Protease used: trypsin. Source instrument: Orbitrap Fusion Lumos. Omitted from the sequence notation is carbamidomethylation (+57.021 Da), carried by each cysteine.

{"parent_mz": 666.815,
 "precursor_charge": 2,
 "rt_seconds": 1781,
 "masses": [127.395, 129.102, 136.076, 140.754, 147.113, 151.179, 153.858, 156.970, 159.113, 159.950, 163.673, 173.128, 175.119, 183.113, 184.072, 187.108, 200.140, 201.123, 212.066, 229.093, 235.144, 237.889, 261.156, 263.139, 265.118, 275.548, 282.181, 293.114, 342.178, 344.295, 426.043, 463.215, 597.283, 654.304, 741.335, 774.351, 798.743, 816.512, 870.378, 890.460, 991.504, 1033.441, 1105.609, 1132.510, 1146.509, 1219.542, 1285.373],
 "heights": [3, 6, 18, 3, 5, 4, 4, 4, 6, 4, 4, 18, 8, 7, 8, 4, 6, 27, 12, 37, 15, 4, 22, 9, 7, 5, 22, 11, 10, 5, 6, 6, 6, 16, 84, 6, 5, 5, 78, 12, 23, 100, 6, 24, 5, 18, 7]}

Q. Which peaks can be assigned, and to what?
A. Imm-Y 136.076; int. SV-CO 159.113; a2 173.128; y1 175.119; b2-H2O 183.113; int. SV 187.108; b2 201.123; int. VY-CO 235.144; int. VY 263.139; int. YE-CO 265.118; b3-H2O 282.181; int. YE 293.114; y4 597.283; y5 654.304; y6 741.335; y7 870.378; y8 1033.441; y9 1132.510; y10 1219.542

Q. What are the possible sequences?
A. LSVYESGYQMR
Chance of being right: 99%

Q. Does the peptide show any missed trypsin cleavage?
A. No missed sites.

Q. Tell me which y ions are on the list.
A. y1, y4, y5, y6, y7, y8, y9 and y10.

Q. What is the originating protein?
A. Hypothetical lipoprotein (Fjoh_0823, A5FLQ8), residues 141 to 151.

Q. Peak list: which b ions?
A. b2.